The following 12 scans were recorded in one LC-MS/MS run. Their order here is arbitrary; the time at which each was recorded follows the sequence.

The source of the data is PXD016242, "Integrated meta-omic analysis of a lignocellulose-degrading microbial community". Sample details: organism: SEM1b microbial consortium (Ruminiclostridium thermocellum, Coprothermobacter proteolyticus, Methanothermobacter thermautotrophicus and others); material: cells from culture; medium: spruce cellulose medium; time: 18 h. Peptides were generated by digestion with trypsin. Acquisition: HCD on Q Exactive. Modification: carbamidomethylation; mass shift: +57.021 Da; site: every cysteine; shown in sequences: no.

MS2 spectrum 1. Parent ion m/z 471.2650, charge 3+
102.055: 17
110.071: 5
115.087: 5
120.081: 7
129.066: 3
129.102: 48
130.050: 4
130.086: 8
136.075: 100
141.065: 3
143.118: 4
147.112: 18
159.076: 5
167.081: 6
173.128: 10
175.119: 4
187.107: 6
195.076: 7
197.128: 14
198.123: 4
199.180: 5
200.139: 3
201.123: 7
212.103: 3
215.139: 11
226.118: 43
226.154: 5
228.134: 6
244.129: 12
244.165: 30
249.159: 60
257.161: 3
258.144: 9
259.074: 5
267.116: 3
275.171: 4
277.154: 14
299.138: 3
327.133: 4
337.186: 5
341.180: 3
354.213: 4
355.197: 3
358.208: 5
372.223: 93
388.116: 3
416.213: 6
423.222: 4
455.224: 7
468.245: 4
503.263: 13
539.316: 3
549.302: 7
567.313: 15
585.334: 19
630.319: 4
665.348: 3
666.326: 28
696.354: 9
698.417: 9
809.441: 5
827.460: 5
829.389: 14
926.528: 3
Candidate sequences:
* ELDKVELINNPK | 99%
Peak identities: 129.10 y(1)-18, 244.17 y(2), 147.11 y(1), 102.06 a(1), 567.31 b(5)-18, 215.14 a(2), 698.42 y(6), 696.35 b(6)-18, 130.09 y(1)-17, 455.22 y(4)-17, 226.15 y(2)-18, 358.21 y(3), 809.44 b(7)-18, 468.25 b(4)-18, 341.18 y(3)-17, 926.53 y(8)
Looks chimeric with: LYYMPQK/2 at m/z 471.74, with 275.17 y(2), 277.15 b(2), 372.22 y(3), 503.26 y(4), 666.33 y(5), 829.39 y(6)
RT: 14.8 min

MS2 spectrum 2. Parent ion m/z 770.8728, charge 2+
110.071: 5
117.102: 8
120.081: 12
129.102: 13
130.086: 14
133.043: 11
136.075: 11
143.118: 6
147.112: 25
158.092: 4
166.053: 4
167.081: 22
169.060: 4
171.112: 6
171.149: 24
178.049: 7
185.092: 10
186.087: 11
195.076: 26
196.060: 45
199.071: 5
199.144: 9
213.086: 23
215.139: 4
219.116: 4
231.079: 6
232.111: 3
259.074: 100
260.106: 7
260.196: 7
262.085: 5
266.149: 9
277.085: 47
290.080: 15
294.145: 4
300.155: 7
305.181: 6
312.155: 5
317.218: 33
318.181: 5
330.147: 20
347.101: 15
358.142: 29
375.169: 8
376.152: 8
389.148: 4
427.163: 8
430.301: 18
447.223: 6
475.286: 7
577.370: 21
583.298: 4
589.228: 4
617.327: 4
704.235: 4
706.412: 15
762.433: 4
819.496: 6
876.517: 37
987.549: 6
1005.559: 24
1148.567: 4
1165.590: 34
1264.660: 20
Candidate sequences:
* EM(+15.99)VCEGLEFLGIK | 99%
Peak identities: 259.07 b(2)-18, 277.09 b(2), 876.52 y(8), 1165.59 y(10), 317.22 y(3), 358.14 b(3)-18, 147.11 y(1), 1005.56 y(9), 213.09 b(2)-64, 577.37 y(5), 1264.66 y(11), 430.30 y(4), 706.41 y(6), 290.08 internal CE, 347.10 internal CEG, 130.09 y(1)-17, 129.10 y(1)-18, 120.08 Imm-F, 133.04 Imm-C(cam), 376.15 b(3), 260.11 internal VC, 260.20 y(2), 300.16 internal EGL, 447.22 internal GLEF, 143.12 internal GL-28, 171.11 internal GL, 819.50 y(7), 987.55 y(9)-18, 312.16 b(3)-64, 262.09 internal CE-28, 318.18 internal FLG, 704.24 b(6)-18, 583.30 y(10)^2, 389.15 internal VCE, 1148.57 y(10)-17, 232.11 internal VC-28
RT: 37.1 min

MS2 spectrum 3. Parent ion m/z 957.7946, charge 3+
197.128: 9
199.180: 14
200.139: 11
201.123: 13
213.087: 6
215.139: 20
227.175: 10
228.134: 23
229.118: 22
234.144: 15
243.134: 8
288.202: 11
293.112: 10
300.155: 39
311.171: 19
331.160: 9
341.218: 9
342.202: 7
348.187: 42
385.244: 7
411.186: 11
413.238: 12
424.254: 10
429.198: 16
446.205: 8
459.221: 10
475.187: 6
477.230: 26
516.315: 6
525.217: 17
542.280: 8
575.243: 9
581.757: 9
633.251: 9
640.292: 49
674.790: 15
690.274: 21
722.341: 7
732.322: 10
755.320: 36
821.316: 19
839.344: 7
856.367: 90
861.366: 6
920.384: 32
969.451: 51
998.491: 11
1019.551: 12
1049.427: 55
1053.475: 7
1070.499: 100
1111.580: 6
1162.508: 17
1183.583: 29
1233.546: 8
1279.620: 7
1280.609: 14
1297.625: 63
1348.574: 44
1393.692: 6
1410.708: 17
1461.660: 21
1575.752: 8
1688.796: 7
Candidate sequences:
* GMKEEDMVEIADLINLTITDYENSK | 99%
Peak identities: 1070.50 y(9), 856.37 y(7), 1297.63 y(11), 1049.43 b(9), 969.45 y(8), 640.29 y(5), 1348.57 b(12), 348.19 y(3), 300.16 internal IAD, 755.32 y(6), 920.38 b(8), 1183.58 y(10), 477.23 y(4), 228.13 internal IN, 229.12 internal VE, 690.27 b(6), 1461.66 b(13), 215.14 internal LT, 821.32 b(7), 1162.51 b(10), 1410.71 y(12), 525.22 b(9)^2, 429.20 internal EIAD, 674.79 b(12)^2, 234.14 y(2), 1280.61 y(11)-17, 199.18 internal LI-28, 201.12 internal VE-28, 413.24 internal VEIA, 200.14 internal IN-28, 459.22 y(4)-18, 293.11 internal YE, 227.18 internal LI, 341.22 internal LIN, 575.24 b(5), 197.13 internal LT-18, 581.76 b(10)^2, 331.16 y(3)-17, 1233.55 b(11), 243.13 internal EI, 446.21 b(4), 839.34 y(7)-17, 342.20 internal VEI, 1279.62 y(11)-18, 1053.48 y(9)-17, 1688.80 b(15), 475.19 internal EDMV, 1393.69 y(12)-17
RT: 62.7 min

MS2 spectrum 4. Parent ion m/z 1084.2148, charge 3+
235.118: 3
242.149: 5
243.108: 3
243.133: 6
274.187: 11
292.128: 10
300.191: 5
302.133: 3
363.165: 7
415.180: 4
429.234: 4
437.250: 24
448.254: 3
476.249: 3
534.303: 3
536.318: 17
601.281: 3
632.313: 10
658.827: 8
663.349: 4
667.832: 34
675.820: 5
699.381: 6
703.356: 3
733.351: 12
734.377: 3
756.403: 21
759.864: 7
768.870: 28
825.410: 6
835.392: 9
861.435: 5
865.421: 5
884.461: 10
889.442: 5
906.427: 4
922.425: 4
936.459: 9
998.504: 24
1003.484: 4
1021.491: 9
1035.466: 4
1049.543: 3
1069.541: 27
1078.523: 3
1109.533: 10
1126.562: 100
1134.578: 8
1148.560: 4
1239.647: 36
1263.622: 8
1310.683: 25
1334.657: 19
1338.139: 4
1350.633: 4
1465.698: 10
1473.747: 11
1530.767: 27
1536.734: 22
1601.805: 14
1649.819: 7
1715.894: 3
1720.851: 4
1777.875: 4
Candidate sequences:
* SVLEGDPHSVIEAMAIAGYAIGANQGYVYVR | 99%
Peak identities: 1126.56 y(10), 1239.65 y(11), 667.83 b(13)^2, 768.87 b(15)^2, 1530.77 y(14), 1069.54 y(9), 1310.68 y(12), 437.25 y(3), 998.50 y(8), 1536.73 b(15), 756.40 y(6), 1334.66 b(13), 536.32 y(4), 1601.81 y(15), 733.35 b(14)^2, 1473.75 y(13), 274.19 y(2), 632.31 b(12)^2, 1465.70 b(14), 1109.53 y(10)-17, 292.13 internal AGY, 884.46 y(7), 835.39 b(8), 1021.49 b(10), 658.83 b(13)-18^2, 1263.62 b(12), 1134.58 b(11), 1649.82 b(16), 363.17 internal AGYA, 759.86 b(15)-18^2, 243.13 internal LE, 699.38 y(5), 825.41 b(16)^2, 889.44 b(18)^2, 300.19 b(3), 242.15 internal IAG, 1720.85 b(17), 663.35 internal PHSVIE, 1777.88 b(18), 922.43 b(9), 1003.48 b(10)-18, 415.18 internal LEGD, 429.23 b(4), 235.12 internal PH, 534.30 internal PHSVI, 243.11 internal NQ, 601.28 b(6)
RT: 56.6 min

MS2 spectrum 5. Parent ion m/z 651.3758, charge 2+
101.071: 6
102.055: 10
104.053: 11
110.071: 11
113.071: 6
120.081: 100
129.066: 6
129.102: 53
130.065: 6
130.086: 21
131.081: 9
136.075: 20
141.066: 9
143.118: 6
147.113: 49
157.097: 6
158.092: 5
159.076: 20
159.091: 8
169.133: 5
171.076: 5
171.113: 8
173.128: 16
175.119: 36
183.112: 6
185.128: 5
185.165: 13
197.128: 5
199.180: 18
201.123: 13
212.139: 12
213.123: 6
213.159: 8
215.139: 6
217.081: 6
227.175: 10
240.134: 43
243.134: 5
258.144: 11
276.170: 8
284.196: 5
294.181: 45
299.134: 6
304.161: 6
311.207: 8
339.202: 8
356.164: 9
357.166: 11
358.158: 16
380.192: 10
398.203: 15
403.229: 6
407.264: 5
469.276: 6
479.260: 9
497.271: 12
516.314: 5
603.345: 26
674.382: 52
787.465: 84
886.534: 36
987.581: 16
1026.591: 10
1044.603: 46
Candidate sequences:
* GTVGTVIASLVER | 99%
Peak identities: 787.47 y(7), 129.10 internal VG-28, 674.38 y(6), 1044.60 y(10), 240.13 b(3)-18, 886.53 y(8), 175.12 y(1), 603.35 y(5), 159.08 b(2), 173.13 internal TV-28, 987.58 y(9), 398.20 b(5)-18, 201.12 internal TV, 185.17 internal VI-28, 497.27 b(6)-18, 258.14 b(3), 102.06 Imm-E, 1026.59 y(10)-18, 141.07 b(2)-18, 131.08 a(2), 213.16 internal VI, 157.10 internal VG, 183.11 internal TV-18, 304.16 y(2), 403.23 y(3), 284.20 internal VIA, 516.31 y(4), 185.13 internal IA, 158.09 y(1)-17
RT: 34.8 min

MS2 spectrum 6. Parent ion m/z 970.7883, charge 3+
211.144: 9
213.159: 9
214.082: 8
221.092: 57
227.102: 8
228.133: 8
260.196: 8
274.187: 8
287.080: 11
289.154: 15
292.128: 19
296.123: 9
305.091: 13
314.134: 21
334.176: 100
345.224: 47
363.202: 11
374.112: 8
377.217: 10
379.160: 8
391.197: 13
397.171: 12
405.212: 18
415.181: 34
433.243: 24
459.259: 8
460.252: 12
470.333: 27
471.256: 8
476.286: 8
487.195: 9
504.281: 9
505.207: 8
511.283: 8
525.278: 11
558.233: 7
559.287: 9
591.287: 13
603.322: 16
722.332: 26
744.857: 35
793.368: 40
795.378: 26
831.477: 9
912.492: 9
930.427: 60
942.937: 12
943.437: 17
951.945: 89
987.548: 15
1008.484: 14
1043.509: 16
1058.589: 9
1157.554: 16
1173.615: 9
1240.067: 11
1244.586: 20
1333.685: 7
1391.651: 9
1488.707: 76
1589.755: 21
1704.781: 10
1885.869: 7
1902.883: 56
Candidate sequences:
* GYIVASGCSLPTDTPFSNIHAMMDAVR | 99%
Peak identities: 334.18 b(3), 951.95 y(17)^2, 1488.71 y(13), 930.43 y(8), 221.09 b(2), 1902.88 y(17), 345.22 y(3), 793.37 y(7), 744.86 y(13)^2, 415.18 internal PTDT, 722.33 y(6), 795.38 y(14)^2, 433.24 b(4), 314.13 internal PTD, 1589.76 y(14), 1244.59 y(11), 943.44 y(17)-17^2, 1157.55 y(10), 1043.51 y(9), 1008.48 b(10), 305.09 internal SGC, 591.29 y(5), 942.94 y(17)-18^2, 460.25 y(4), 287.08 internal SGC-18, 1704.78 y(15), 559.29 internal PFSNI, 296.12 internal PTD-18, 213.16 internal IV, 211.14 internal LP, 504.28 b(5), 1391.65 y(12), 274.19 y(2), 228.13 internal NI, 476.29 a(5), 1885.87 y(17)-17
RT: 41.7 min

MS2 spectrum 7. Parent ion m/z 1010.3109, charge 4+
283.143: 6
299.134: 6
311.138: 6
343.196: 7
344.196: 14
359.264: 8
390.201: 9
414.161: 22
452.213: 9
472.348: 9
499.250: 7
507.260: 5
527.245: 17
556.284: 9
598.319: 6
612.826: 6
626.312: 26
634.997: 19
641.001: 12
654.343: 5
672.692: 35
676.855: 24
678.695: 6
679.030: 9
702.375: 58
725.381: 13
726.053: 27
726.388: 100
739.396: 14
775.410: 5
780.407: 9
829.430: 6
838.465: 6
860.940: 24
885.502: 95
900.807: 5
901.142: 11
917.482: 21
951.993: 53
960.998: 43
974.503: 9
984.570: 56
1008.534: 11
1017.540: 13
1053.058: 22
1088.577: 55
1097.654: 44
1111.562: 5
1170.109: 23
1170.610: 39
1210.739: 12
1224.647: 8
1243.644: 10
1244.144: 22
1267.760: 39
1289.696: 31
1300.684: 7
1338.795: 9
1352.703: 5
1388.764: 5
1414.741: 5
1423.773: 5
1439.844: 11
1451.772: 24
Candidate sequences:
* RVENLYAQHIQVPGDISIAAYFITAGLIVPNSDIVIK | 99%
Peak identities: 726.39 b(12)^2, 885.50 y(8), 702.38 b(19)^3, 984.57 y(9), 1088.58 b(20)^2, 951.99 b(17)-18^2, 1097.65 y(10), 961.00 b(17)^2, 1267.76 y(12), 1170.61 b(21)^2+i, 726.05 b(20)^3, 626.31 internal PNSDIV, 1451.77 b(12), 676.86 b(11)^2, 860.94 b(15)^2, 1170.11 b(21)^2, 1053.06 b(19)^2, 414.16 internal PNSD, 1244.14 b(22)^2+i, 917.48 b(16)^2, 527.25 internal PNSDI, 1017.54 b(18)^2, 641.00 b(17)^3, 1210.74 y(11), 1439.84 y(14), 901.14 b(24)^3+i, 1008.53 b(18)-18^2, 1243.64 b(22)^2, 974.50 b(8), 1338.80 y(13), 780.41 b(21)^3, 556.28 b(9)^2, 472.35 y(4), 679.03 b(18)^3+i, 1224.65 b(10), 359.26 y(3), 343.20 internal SIAA, 612.83 b(10)^2, 283.14 internal YF-28, 311.14 internal YF, 678.70 b(18)^3, 299.13 internal PNS, 829.43 b(22)^3, 1414.74 b(26)^2, 1352.70 b(11), 1111.56 b(9), 900.81 b(24)^3, 1423.77 a(12), 775.41 b(6)
RT: 59.3 min

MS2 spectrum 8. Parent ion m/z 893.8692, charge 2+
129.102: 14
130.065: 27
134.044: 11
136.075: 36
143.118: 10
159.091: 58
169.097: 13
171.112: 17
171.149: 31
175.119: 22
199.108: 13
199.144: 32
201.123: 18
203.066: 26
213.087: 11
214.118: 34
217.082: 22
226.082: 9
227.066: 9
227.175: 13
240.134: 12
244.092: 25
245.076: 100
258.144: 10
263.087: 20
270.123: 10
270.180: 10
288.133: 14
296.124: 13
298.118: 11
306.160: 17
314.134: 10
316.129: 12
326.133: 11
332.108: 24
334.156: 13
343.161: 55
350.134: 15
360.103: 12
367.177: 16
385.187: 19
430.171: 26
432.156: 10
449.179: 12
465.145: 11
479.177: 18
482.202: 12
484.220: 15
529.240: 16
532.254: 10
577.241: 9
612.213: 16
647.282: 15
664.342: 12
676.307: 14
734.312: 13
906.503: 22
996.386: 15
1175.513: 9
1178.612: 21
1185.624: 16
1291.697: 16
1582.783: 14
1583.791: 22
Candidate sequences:
* VNEWFDPTWFSDED | 99%
Peak identities: 245.08 y(2)-18, 159.09 Imm-W, 343.16 b(3), 214.12 b(2), 430.17 internal NEW, 332.11 internal SDE, 263.09 y(2), 385.19 internal PTW, 479.18 internal FSDE, 367.18 internal PTW-18, 529.24 b(4), 612.21 y(5), 350.13 internal FSD, 996.39 y(8), 676.31 b(5), 734.31 internal PTWFSD, 296.12 internal DPT-18, 360.10 y(3)-18, 449.18 internal WFD, 326.13 b(3)-17, 134.04 y(1), 465.15 y(4), 532.25 internal PTWF, 314.13 internal DPT, 1175.51 b(9), 577.24 internal NEWF
RT: 65.5 min

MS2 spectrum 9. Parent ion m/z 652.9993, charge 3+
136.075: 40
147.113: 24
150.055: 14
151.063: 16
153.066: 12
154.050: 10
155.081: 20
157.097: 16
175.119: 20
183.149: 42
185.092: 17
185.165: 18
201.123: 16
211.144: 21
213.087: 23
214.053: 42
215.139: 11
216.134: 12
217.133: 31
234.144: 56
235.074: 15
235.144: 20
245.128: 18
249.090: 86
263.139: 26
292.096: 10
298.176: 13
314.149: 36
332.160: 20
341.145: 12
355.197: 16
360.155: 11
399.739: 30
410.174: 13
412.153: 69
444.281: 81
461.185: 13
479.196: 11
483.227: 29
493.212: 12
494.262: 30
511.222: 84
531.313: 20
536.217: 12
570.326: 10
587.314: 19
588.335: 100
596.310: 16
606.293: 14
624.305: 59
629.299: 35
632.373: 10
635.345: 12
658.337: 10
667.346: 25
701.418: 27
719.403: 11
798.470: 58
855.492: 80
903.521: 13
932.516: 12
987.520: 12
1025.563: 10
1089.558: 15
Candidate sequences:
* TM(+15.99)YVIPFSM(+15.99)GPIGSPISK | 99%
Peak identities: 588.34 y(6), 249.09 b(2), 511.22 b(4), 444.28 y(4), 855.49 y(9), 412.15 b(3), 624.31 b(5), 798.47 y(8), 234.14 y(2), 183.15 internal IP-28, 136.08 Imm-Y, 314.15 internal PFS-18, 217.13 internal PF-28, 399.74 y(8)^2, 483.23 a(4), 701.42 y(7), 263.14 internal YV, 667.35 y(13)^2, 147.11 y(1), 211.14 internal IP, 235.14 internal YV-28, 155.08 internal GP, 531.31 y(5), 332.16 internal PFS, 245.13 internal PF, 185.09 b(2)-64, 355.20 internal PIGS, 596.31 a(5), 201.12 internal IS, 1089.56 y(11), 235.07 internal SM(+15.99), 606.29 b(5)-18, 298.18 internal SPI, 410.17 internal M(+15.99)YV, 493.21 b(4)-18, 216.13 y(2)-18, 635.35 y(13)-64^2, 536.22 internal PFSM(+15.99)G, 479.20 internal PFSM(+15.99), 1025.56 y(11)-64, 658.34 y(13)-18^2, 570.33 y(6)-18, 292.10 internal SM(+15.99)G
RT: 35.7 min

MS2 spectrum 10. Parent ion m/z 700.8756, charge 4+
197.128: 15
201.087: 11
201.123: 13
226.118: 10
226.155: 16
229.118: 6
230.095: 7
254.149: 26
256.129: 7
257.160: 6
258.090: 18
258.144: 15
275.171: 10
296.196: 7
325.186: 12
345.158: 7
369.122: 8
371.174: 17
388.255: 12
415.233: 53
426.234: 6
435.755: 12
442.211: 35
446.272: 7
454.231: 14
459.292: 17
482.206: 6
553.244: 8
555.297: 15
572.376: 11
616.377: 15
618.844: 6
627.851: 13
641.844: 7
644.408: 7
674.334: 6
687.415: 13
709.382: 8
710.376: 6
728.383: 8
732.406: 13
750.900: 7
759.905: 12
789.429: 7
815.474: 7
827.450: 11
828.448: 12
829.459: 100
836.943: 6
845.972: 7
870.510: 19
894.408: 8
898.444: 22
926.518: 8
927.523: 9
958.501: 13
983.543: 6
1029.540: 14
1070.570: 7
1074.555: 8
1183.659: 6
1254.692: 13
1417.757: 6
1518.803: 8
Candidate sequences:
* VPVSTKEELSLAYTPGVAEPCLAIQK | 99%
Peak identities: 829.46 y(7), 415.23 y(7)^2, 442.21 internal PCLA, 254.15 internal PGV, 258.09 internal PC, 459.29 y(4), 371.17 internal PCL, 197.13 b(2), 555.30 internal PCLAI, 258.14 y(2)-17, 1029.54 y(9), 454.23 internal PGVAE, 201.12 internal LS, 732.41 y(6), 1254.69 b(12), 958.50 y(8), 627.85 b(12)^2, 388.26 y(3), 325.19 internal PGVA, 759.91 b(14)^2, 572.38 y(5), 201.09 internal AE, 275.17 y(2), 1518.80 b(14), 709.38 b(13)^2, 750.90 b(14)-18^2, 641.84 y(12)^2, 256.13 internal TPG, 1070.57 b(10), 230.10 internal PC-28, 345.16 internal CLA, 296.20 b(3), 257.16 y(2)-18, 1417.76 b(13), 1183.66 b(11), 618.84 b(12)-18^2, 983.54 b(9), 836.94 b(16)^2
RT: 29.3 min

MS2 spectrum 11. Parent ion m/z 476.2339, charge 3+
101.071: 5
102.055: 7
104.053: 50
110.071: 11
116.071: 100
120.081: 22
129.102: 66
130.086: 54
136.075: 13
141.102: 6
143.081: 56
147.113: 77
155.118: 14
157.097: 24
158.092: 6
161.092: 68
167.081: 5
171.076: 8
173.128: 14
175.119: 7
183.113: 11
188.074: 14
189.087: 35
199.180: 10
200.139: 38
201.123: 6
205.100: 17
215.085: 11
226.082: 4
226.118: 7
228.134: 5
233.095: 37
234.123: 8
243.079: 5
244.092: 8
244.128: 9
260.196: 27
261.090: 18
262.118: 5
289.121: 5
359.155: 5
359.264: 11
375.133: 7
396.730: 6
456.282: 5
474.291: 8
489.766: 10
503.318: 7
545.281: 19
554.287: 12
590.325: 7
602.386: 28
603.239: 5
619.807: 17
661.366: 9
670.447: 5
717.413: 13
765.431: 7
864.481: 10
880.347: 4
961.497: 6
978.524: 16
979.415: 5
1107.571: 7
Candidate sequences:
* STMENFDKDVLK | 99%
Peak identities: 147.11 y(1), 161.09 a(2), 129.10 y(1)-18, 130.09 y(1)-17, 104.05 Imm-M, 233.10 internal TM, 189.09 b(2), 602.39 y(5), 260.20 y(2), 120.08 Imm-F, 545.28 y(9)-18^2, 261.09 internal ME, 205.10 internal TM-28, 619.81 y(10)^2, 978.52 y(8), 717.41 y(6), 554.29 y(9)^2, 359.26 y(3), 215.09 internal TM-18, 489.77 y(8)^2, 864.48 y(7), 244.13 internal DK, 171.08 b(2)-18, 474.29 y(4), 234.12 internal NF-28, 244.09 internal EN, 375.13 internal MEN, 102.06 Imm-E, 1107.57 y(9), 961.50 y(8)-17, 456.28 y(4)-18, 243.08 internal ME-18, 359.16 internal DKD, 262.12 internal NF, 226.08 internal EN-18
RT: 15.8 min

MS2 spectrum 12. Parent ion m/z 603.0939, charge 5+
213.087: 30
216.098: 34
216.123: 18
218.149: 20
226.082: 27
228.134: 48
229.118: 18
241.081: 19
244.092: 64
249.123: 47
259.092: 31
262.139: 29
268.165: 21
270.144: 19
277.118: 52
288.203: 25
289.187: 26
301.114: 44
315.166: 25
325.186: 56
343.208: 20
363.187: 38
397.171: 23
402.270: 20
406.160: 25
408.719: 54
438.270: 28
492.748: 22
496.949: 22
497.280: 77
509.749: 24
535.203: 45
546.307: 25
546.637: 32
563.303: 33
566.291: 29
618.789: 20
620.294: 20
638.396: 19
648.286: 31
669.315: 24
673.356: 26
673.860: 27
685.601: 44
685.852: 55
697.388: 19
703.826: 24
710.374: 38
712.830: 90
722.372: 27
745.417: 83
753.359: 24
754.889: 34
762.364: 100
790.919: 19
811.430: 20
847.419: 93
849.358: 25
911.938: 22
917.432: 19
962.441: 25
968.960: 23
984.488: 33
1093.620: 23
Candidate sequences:
* FEEELSNLLNEGLVSTHDHHFSLTDK | 99%
Peak identities: 762.36 y(13)^2, 712.83 y(12)^2, 244.09 internal NE, 277.12 b(2), 228.13 internal NL, 249.12 a(2), 535.20 b(4), 301.11 internal NEG, 710.37 y(6), 363.19 y(3), 216.10 internal NE-28, 984.49 y(8), 563.30 y(5), 648.29 b(5), 259.09 internal EE, 262.14 y(2), 226.08 internal NE-18, 315.17 internal LSN, 406.16 b(3), 962.44 b(8), 849.36 b(7), 669.32 y(11)^2, 703.83 y(12)-18^2, 753.36 y(13)-18^2, 968.96 y(17)^2, 911.94 y(16)^2, 492.75 y(8)^2, 620.29 a(5), 618.79 y(10)^2, 241.08 internal EE-18, 917.43 b(24)^3
RT: 34.6 min